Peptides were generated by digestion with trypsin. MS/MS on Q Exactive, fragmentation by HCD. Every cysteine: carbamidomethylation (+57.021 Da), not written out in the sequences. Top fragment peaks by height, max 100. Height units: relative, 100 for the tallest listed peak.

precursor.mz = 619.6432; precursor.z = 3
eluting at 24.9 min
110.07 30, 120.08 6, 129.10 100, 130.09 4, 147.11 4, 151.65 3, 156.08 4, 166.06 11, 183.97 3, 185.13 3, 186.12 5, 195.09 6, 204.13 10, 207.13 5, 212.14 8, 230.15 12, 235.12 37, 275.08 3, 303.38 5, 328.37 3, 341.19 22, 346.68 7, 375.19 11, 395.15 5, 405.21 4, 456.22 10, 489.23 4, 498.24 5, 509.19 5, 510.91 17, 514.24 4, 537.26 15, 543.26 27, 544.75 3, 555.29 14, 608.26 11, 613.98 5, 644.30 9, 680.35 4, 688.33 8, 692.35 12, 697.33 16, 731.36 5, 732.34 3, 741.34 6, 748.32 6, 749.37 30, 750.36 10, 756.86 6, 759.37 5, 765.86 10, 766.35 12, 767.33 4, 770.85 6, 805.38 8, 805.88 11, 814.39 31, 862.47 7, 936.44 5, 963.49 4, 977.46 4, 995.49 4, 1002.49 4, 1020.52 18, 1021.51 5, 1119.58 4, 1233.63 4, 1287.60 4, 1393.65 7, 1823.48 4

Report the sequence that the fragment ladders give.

The 3+ precursor ion, m/z 619.6432, has neutral mass 1855.908 Da.

y series, read from the C-terminus, starting from water plus a proton (19.018):
y1 147.11: +128.09 = K
y2 204.13: +57.02 = G
y3 341.19: +137.06 = H
y4 456.22: +115.03 = D
y5 555.29: +99.07 = V
y6 692.35: +137.06 = H
y7 749.37: +57.02 = G
y8 862.47: +113.10 = L/I
y10 1020.52: +158.05 = a gap (could be A + S, or G + T, in either order)
y11 1119.58: +99.06 = V
y12 1233.63: +114.05 = N
y13 1393.65: +160.02 = C(+57.02)
How far from the last y ion to MH+? 463.27 = an unassigned stretch

With a proton (1.007) as the starting point, the b ladder from the N-terminus reads:
b2 230.15: +229.14 = a gap (could be K + T, in either order)
b ion 995.49: +765.34 = an unassigned stretch

Across the two ladders, b 230.15 to the complement of y 1393.65: 234.12 = a gap (could be H + P, in either order)

Together the steps give [229.14 Da][234.12 Da]CNV[158.05 Da]LGHVDHGK, with each open stretch written as its mass. Each L may be isoleucine.

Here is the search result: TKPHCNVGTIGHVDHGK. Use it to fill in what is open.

229.14 Da is TK, whose residues add up to 229.143.
234.12 Da is PH, whose residues add up to 234.112.
158.05 Da is GT, whose residues add up to 158.069.
Total: 1855.911 Da calculated, 1855.908 Da from the precursor.

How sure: 99%
Explained peaks:
- y1-H2O, 129.10
- internal PH, 235.12
- y15++, 814.39
- immonium H, 110.07
- y7, 749.37
- y15+++, 543.26
- y3, 341.19
- y10, 1020.52
- y14+++, 510.91
- y13++, 697.33
- y5, 555.29
- y6, 692.35
- b2, 230.15
- y15-NH3++, 805.88
- y7++, 375.19
- internal PHCNV, 608.26
- y2, 204.13
- b14-NH3++, 750.36
- y4, 456.22
- y14++, 765.86
- y15-H2O++, 805.38
- y13-H2O++, 688.33
- b2-H2O, 212.14
- y13, 1393.65
- y6++, 346.68
- y8, 862.47
- y14-H2O++, 756.86
- internal GH, 195.09
- b9++, 498.24
- internal PH-CO, 207.13
- internal PHC, 395.15
- y2-H2O, 186.12
- internal PHCN, 509.19
- prec-NH3+++, 613.98
- y7-H2O, 731.36
- b9-H2O++, 489.23
- b9-H2O, 977.46
- y1, 147.11
- b9, 995.49
- y1-NH3, 130.09
- y12, 1233.63
- y11, 1119.58
- y9, 963.49
- internal CN, 275.08
- y7-NH3, 732.34